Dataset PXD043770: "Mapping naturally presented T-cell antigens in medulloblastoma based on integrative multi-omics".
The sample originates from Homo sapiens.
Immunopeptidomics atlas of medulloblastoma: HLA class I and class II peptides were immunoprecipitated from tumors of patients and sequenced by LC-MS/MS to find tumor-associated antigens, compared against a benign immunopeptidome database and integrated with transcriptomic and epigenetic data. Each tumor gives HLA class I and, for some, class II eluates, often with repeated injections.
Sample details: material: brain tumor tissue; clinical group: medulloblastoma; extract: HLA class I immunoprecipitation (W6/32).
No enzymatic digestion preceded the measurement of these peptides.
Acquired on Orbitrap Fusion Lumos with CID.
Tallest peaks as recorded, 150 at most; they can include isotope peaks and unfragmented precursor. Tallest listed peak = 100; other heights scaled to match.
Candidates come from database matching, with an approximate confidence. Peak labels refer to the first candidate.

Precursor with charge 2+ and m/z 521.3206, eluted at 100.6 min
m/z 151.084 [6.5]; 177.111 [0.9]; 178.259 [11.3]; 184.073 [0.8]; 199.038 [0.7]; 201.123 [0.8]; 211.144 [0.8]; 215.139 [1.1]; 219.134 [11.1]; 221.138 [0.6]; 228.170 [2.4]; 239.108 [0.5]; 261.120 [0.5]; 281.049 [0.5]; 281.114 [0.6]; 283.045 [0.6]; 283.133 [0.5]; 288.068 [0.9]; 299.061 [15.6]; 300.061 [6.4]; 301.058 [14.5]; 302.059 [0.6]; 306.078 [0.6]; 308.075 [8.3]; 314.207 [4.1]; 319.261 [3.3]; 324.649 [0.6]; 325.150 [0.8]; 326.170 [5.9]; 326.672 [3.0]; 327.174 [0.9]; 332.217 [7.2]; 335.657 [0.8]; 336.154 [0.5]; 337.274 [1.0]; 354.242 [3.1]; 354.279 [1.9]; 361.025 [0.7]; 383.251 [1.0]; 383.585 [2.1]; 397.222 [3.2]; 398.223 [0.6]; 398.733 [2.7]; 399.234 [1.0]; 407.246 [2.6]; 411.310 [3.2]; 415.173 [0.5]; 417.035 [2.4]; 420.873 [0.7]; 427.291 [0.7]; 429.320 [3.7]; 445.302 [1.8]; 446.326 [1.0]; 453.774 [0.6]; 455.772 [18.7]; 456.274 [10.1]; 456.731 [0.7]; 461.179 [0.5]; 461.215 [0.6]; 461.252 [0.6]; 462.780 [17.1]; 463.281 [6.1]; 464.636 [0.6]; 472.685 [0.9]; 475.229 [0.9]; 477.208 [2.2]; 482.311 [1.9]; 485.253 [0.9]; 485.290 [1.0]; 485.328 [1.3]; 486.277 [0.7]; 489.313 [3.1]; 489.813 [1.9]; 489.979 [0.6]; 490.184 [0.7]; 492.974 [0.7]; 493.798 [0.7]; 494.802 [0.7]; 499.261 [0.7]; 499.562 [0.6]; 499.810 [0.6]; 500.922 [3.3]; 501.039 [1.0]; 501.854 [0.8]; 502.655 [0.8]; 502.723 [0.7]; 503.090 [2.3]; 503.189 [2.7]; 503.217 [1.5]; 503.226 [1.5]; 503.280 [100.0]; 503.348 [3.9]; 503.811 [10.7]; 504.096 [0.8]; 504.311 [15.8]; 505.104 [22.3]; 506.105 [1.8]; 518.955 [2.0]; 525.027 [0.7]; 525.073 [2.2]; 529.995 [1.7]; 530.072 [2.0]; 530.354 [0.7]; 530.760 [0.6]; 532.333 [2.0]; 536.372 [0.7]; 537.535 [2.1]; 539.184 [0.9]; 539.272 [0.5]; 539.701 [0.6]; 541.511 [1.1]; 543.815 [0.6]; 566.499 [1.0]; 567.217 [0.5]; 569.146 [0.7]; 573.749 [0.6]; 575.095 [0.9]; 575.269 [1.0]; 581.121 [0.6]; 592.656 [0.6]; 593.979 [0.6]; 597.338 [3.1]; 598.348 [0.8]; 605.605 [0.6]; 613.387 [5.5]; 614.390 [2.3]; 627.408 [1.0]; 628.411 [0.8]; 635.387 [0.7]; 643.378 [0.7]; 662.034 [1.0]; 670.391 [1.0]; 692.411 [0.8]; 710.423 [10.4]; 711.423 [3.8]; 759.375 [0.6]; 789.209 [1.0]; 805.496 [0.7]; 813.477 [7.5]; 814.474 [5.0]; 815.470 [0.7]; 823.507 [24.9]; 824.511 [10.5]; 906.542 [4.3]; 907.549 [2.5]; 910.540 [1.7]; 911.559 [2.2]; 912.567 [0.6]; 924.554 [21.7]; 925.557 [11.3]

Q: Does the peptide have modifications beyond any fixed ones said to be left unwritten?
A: No modification to report.

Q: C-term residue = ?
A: V, that is, valine.

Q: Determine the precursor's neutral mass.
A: A neutral mass of 1040.627 Da follows from (m/z − 1.00728) × 2.

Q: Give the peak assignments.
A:
219.13  y2
332.22  y3
445.30  y4
532.33  y5
211.14  b2
397.22  b3
597.34  b5
710.42  b6
823.51  b7
924.55  b8
201.12  y2-H2O
314.21  y3-H2O
427.29  y4-H2O
627.41  y6-H2O
910.54  y8-H2O
692.41  b6-H2O
805.50  b7-H2O
906.54  b8-H2O
398.22  b3 isotope
628.41  y6-H2O isotope
711.42  b6 isotope
824.51  b7 isotope
907.55  b8-H2O isotope
925.56  b8 isotope

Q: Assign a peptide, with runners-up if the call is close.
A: LPWISILTV, probability 99%

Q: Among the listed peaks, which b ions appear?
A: b2, b3, b5, b6, b7 and b8.

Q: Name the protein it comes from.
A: Lathosterol oxidase (SC5D, O75845), residues 84 to 92.